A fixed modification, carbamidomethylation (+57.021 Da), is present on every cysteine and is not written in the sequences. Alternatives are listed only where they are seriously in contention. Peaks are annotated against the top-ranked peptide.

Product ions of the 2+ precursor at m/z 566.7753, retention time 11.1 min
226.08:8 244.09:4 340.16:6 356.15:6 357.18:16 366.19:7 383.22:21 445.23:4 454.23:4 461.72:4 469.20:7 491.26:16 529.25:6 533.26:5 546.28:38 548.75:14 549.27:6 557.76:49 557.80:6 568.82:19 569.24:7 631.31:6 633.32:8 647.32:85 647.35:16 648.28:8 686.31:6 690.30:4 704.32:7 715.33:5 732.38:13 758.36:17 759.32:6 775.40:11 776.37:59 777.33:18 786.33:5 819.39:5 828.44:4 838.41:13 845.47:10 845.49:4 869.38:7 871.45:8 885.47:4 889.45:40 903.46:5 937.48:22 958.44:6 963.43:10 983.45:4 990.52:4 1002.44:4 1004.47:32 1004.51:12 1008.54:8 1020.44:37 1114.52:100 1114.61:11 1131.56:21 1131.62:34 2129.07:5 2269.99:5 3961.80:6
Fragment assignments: y3 +HAR (383.22); y4 +Y (546.28); y5 +T (647.32); y6 +E (776.37); y7 +L (889.45); y7(2+) (445.23); y8 +D (1004.47); b2 +QD (244.09); b3 +L (357.18); b8 (958.44); y3-NH3 (366.19); y4-NH3 (529.25); y6-H2O (758.36); y7-H2O (871.45); b2-H2O (226.08); b4-NH3 (469.20); b7-H2O (869.38); prec-H2O(2+) (557.76)
Shortlist:
1. QDLETYHAR - 99%
Modified residues: none; Theoretical neutral mass: 1131.5309 Da; Precursor error: +4.6 ppm; Share of listed intensity explained: 44%; Bonds covered: 7 of 8; Precursor neutral mass: 1131.536 Da

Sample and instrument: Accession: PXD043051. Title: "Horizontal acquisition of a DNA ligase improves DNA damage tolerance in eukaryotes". The biological source of the sample is Adineta vaga. Recorded for this sample: material: whole animal soluble protein extract. Digestion: trypsin. The instrument in this experiment was timsTOF Pro.